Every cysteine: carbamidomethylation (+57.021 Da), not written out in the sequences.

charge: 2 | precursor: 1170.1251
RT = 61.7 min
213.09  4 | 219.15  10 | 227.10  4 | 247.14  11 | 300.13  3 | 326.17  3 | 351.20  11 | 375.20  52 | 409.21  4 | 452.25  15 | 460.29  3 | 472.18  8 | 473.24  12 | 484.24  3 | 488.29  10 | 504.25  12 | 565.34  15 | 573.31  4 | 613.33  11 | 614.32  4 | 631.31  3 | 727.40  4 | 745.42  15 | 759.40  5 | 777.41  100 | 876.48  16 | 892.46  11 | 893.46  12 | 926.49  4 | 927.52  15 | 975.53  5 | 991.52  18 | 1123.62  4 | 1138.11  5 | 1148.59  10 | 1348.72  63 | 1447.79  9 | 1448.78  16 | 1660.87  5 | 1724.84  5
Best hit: FVQIKEM(ox)VPEFVVPDLTGFK
Assignment confidence: 99%
Precursor error: +3.1 ppm
Share of listed intensity explained: 83%
Protein: Large ribosomal subunit protein mL41 (MRPL41, Q8IXM3)
Residues: 50-69
Organism: Homo sapiens
Residues the ladder does not order: F1-V2, K5-E6, P9-V12, P14-D15, G18-K20
Peaks accounted for:
m/z 213.09: internal-PD
m/z 219.15: a2
m/z 227.10: internal-PE
m/z 247.14: b2
m/z 326.17: internal-VPE
m/z 351.20: y3
m/z 375.20: b3
m/z 452.25: y4
m/z 460.29: a4
m/z 473.24: internal-VPEF
m/z 484.24: internal-PDLTG
m/z 488.29: b4
m/z 504.25: internal-KEM(ox)V
m/z 565.34: y5
m/z 631.31: internal-PDLTGF
m/z 745.42: b6
m/z 759.40: y7-H2O
m/z 777.41: y7
m/z 876.48: y8
m/z 892.46: b7
m/z 893.46: b7 isotope
m/z 926.49: y16 2+
m/z 991.52: b8
m/z 1348.72: y12
m/z 1447.79: y13
m/z 1448.78: y13 isotope

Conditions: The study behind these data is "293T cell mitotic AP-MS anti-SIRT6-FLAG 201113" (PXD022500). The sample was prepared from Homo sapiens. Conditions of this sample: strain: HEK293T; material: cells; treatment: paclitaxel (mitotic arrest); time: mitosis; medium: DMEM with 10% fetal bovine serum; extract: anti-FLAG immunoprecipitation, in-gel digest. Cleaved with trypsin. These are HCD spectra acquired on Q Exactive HF.